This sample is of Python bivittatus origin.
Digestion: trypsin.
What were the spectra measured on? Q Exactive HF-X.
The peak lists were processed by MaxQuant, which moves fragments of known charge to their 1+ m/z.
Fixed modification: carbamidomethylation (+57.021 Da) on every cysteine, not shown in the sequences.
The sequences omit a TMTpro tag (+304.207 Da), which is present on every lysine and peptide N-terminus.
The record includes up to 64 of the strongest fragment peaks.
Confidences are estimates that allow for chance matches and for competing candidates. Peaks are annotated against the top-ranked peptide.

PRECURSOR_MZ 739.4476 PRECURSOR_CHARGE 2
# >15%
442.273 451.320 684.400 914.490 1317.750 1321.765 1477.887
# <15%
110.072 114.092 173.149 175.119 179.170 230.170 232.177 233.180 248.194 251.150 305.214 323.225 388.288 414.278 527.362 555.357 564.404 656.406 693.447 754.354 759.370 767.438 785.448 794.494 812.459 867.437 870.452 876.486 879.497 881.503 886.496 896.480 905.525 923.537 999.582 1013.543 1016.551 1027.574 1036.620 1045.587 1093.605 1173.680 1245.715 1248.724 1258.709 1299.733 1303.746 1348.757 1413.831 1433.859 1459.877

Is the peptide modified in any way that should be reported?
No, none to report.

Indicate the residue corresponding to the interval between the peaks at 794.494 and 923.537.
The spacing comes out at 129.043. That corresponds to glutamate (E), residue mass 129.043.

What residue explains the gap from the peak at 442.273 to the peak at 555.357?
Between the peaks lies a gap of 113.084, matching leucine or isoleucine (L/I), for which the residue mass is 113.084.

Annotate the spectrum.
| m/z | ion |
|---|---|
| 451.320 | y1 +K |
| 564.404 | y2 +I |
| 693.447 | y3 +E |
| 794.494 | y4 +T |
| 923.537 | y5 +E |
| 1036.620 | y6 +L |
| 442.273 | b1 +H |
| 555.357 | b2 +L |
| 684.400 | b3 +E |
| 785.448 | b4 +T |
| 914.490 | b5 +E |
| 1027.574 | b6 +I |
| 905.525 | y5-H2O |
| 767.438 | b4-H2O |
| 896.480 | b5-H2O |
| 414.278 | a1 |
| 527.362 | a2 |
| 656.406 | a3 |
| 886.496 | a5 |
| 999.582 | a6 |
| 1477.887 | precursor |
| 110.072 | immonium H |
| 305.214 | cleaved tag |

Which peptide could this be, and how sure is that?
#1 HLETEIK 99%